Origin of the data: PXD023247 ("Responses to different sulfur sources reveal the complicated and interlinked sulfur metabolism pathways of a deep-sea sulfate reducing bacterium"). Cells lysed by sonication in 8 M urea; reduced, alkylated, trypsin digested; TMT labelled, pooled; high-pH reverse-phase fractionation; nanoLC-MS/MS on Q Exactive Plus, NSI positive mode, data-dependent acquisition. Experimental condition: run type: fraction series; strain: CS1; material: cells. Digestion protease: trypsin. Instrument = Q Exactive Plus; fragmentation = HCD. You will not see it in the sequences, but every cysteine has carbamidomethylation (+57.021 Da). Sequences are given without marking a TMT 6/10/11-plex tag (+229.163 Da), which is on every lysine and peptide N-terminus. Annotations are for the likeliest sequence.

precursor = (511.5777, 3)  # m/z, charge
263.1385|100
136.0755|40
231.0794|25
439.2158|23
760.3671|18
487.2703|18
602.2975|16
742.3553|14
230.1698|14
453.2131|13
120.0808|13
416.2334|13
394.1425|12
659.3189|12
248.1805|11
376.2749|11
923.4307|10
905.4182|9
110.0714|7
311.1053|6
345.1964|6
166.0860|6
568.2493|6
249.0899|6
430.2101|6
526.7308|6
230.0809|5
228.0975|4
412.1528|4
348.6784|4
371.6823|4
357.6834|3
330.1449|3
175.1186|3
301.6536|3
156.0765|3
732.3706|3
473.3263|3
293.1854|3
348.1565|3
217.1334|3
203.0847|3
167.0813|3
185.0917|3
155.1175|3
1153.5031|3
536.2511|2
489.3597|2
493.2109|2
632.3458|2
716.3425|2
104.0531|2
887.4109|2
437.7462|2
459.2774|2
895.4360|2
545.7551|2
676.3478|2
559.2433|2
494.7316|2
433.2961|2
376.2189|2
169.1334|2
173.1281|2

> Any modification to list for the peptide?
Yes. Modification list: oxidation on M8.

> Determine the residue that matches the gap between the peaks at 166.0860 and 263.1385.
Difference 97.0525, in line with proline (P) (residue mass 97.0528).

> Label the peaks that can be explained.
104.0531 [imm(M)] | 120.0808 [imm(F)] | 136.0755 [imm(Y)] | 166.0860 [y1] | 230.1698 [cleaved tag] | 231.0794 [M[Oxidation]T-H2O internal] | 249.0899 [M[Oxidation]T internal] | 263.1385 [y2] | 311.1053 [YM[Oxidation] internal] | 330.1449 [M[Oxidation]TV-H2O internal] | 345.1964 [b1] | 348.1565 [M[Oxidation]TV internal] | 394.1425 [TYM[Oxidation]-H2O internal] | 412.1528 [TYM[Oxidation] internal] | 416.2334 [b2] | 459.2774 [a3] | 487.2703 [b3] | 602.2975 [b4] | 659.3189 [b5] | 732.3706 [a6] | 742.3553 [b6-H2O] | 760.3671 [b6] | 895.4360 [a7] | 905.4182 [b7-H2O] | 923.4307 [b7] | 1153.5031 [b9-H2O]

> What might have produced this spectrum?
DAADGTYM[Oxidation]TVPF
ID confidence: firm, 99%

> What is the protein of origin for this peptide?
Branched-chain amino acid ABC transporter substrate-binding protein (E8L03_05720, A0ABX6NFS6), residues 269 to 280 (not unique: other genes encoding it, 1).